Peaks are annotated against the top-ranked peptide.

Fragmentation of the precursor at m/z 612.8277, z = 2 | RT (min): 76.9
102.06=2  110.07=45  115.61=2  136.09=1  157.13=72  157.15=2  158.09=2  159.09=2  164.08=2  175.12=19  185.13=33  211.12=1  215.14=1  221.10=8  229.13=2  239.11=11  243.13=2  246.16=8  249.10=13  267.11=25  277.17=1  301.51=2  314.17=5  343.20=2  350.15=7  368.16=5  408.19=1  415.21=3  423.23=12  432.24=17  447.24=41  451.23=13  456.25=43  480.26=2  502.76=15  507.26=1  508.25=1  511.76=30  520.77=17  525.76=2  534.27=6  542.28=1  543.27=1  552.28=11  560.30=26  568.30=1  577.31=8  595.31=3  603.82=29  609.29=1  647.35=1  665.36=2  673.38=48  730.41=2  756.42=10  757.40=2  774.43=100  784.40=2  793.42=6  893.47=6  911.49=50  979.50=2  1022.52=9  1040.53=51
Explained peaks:
y1 +R: 175.12
y2 +A: 246.16
y3 +W: 432.24
y4 +Q: 560.30
y5 +I: 673.38
y6 +T: 774.43
y7 +H: 911.49
y7++: 456.25
y8 +E: 1040.53
y8++: 520.77
y9++ +I: 577.31
b2 +AI: 185.13
b3 +E: 314.17
b4 +H: 451.23
b5 +T: 552.28
b6 +I: 665.36
b7 +Q: 793.42
b8 +W: 979.50
y1-NH3: 158.09
y2-NH3: 229.13
y3-NH3: 415.21
y4-NH3: 543.27
y6-H2O: 756.42
y6-NH3: 757.40
y7-H2O: 893.47
y7-H2O++: 447.24
y8-H2O: 1022.52
y8-H2O++: 511.76
y9-H2O++: 568.30
b5-H2O: 534.27
b6-H2O: 647.35
a2: 157.13
a4: 423.23
p-H2O++: 603.82
HT-CO internal: 211.12
TI internal: 215.14
HT-H2O internal: 221.10
HT internal: 239.11
IE internal: 243.13
EH-H2O internal: 249.10
EH internal: 267.11
TIQ internal: 343.20
EHT-H2O internal: 350.15
EHT internal: 368.16
HTIQ internal: 480.26
immonium E: 102.06
immonium H: 110.07
immonium W: 159.09
Top candidate: AIEHTIQWAR
Probability: 0.50
Other candidates: AIEHTLQWAR 0.50
The I/L forms fit the peaks equally well.

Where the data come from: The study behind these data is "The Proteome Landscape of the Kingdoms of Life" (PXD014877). The sample: organism: Gallus gallus; fraction: high-pH fraction 7. Protease used: trypsin. Data were collected with HCD fragmentation on Q Exactive.